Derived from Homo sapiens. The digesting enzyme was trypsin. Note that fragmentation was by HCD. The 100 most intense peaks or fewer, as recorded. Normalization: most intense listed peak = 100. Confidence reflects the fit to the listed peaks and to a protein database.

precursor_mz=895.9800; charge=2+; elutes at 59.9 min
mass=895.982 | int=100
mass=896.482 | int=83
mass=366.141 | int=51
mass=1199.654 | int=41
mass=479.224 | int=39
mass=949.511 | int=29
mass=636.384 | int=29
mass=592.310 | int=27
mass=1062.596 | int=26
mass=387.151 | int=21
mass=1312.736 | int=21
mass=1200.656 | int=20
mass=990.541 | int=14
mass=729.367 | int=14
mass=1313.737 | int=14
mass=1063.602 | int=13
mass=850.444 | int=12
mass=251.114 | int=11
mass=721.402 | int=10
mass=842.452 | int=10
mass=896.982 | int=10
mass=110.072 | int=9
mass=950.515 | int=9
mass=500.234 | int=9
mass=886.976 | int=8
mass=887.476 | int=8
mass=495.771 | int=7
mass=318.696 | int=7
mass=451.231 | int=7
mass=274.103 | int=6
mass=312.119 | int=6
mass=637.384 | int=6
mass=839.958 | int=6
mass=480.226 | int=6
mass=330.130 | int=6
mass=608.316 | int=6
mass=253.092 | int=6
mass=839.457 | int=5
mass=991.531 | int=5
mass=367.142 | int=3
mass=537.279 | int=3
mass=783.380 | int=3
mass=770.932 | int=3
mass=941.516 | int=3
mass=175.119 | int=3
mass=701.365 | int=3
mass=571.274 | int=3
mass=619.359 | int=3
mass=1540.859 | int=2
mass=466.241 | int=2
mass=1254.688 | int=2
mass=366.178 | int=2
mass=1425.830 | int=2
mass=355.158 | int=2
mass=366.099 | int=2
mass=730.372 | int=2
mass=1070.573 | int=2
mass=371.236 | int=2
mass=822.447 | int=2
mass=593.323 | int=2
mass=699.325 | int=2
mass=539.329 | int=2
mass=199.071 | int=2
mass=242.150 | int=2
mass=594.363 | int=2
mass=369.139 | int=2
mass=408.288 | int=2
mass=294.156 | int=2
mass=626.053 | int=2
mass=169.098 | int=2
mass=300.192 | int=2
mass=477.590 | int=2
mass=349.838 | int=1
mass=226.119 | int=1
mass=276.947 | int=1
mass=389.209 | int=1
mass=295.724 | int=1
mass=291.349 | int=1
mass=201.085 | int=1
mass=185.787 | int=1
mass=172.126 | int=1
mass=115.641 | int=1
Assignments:
| m/z | ion |
|---|---|
| 175.12 | y1 +R |
| 466.24 | y3 +QY |
| 537.28 | y4 +A |
| 608.32 | y5 +A |
| 721.40 | y6 +L |
| 850.44 | y7 +E |
| 949.51 | y8 +V |
| 1062.60 | y9 +L |
| 1199.65 | y10 +H |
| 1312.74 | y11 +L |
| 1425.83 | y12 +I |
| 1540.86 | y13 +D |
| 770.93 | y13²⁺ |
| 839.46 | y14²⁺ +H |
| 251.11 | b2 +(ac)-AH |
| 366.14 | b3 +D |
| 479.22 | b4 +I |
| 592.31 | b5 +L |
| 729.37 | b6 +H |
| 842.45 | b7 +L |
| 941.52 | b8 +V |
| 1070.57 | b9 +E |
| 1254.69 | b11 +LA |
| 451.23 | a4 |
| 886.98 | prec-H2O²⁺ |
| 895.98 | prec²⁺ |
| 253.09 | internal HD |
| 366.18 | internal HDI |
| 110.07 | immonium H |
| 367.14 | b3 13C |
| 480.23 | b4 13C |
| 730.37 | b6 13C |
| 839.96 | y14²⁺ 13C |
| 887.48 | prec-H2O²⁺ 13C |
| 896.48 | prec²⁺ 13C |
| 896.98 | prec²⁺ 13C2 |
| 950.52 | y8 13C |
| 1063.60 | y9 13C |
| 1200.66 | y10 13C |
| 1313.74 | y11 13C |
Interpretation: (ac)-AHDILHLVELAAQYR (0.99)
PTMs: acetylation on the N-terminus; Mass error: -1.2 ppm; From protein: 8-oxo-dGDP phosphatase NUDT18 (NUDT18, Q6ZVK8); Taxon: Homo sapiens